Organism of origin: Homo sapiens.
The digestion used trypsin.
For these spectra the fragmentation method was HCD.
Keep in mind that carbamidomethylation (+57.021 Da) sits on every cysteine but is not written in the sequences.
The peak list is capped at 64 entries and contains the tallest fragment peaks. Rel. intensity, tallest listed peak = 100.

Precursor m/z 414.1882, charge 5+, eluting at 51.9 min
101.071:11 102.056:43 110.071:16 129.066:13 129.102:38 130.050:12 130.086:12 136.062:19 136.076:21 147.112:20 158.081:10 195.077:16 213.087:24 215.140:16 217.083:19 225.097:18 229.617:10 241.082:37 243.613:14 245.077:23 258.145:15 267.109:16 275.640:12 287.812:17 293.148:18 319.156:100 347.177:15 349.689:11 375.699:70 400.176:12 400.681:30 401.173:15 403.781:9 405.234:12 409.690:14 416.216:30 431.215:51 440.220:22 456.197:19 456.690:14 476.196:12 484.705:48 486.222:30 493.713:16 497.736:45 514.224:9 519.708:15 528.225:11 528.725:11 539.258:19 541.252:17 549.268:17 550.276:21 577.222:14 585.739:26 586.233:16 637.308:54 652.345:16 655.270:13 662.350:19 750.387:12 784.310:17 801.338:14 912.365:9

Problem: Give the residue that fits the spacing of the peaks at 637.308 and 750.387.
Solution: The spacing of 113.079 matches leucine or isoleucine (L/I), whose residue mass is 113.084.

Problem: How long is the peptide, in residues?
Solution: Its length is 17 residues.

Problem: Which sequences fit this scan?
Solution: QEEEREQGSDEISHHEK - very strong, 99%

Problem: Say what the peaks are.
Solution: a1 at 101.07 | E immonium at 102.06 | H immonium at 110.07 | y1-H2O at 129.10 | y1-NH3 at 130.09 | y1 at 147.11 | int. DE-CO at 217.08 | int. SH at 225.10 | b2-NH3 at 241.08 | int. DE at 245.08 | y2-H2O at 258.15 | int. HE at 267.11 | y4++ at 275.64 | y5++ at 319.16 | y6++ at 375.70 | b6++ at 401.17 | y7-H2O++ at 431.22 | y7++ at 440.22 | b7-H2O++ at 456.20 | b7-NH3++ at 456.69 | b8-H2O++ at 484.71 | b8++ at 493.71 | y8++ at 497.74 | b9-H2O++ at 528.23 | b9-NH3++ at 528.73 | y9++ at 541.25 | y4 at 550.28 | b10-H2O++ at 585.74 | b10-NH3++ at 586.23 | y5 at 637.31 | b5-NH3 at 655.27 | y6 at 750.39 | b6-NH3 at 784.31 | b6 at 801.34 | b7-NH3 at 912.37

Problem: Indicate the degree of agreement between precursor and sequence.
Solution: That is an error of +5.3 ppm, since the calculated m/z is 414.1860.

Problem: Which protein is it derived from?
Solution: Caldesmon (CALD1, Q05682), residues 240 to 256.

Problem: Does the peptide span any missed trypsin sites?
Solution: No cut occurred after R5, so the count is 1.

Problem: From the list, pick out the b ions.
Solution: b6 and b8.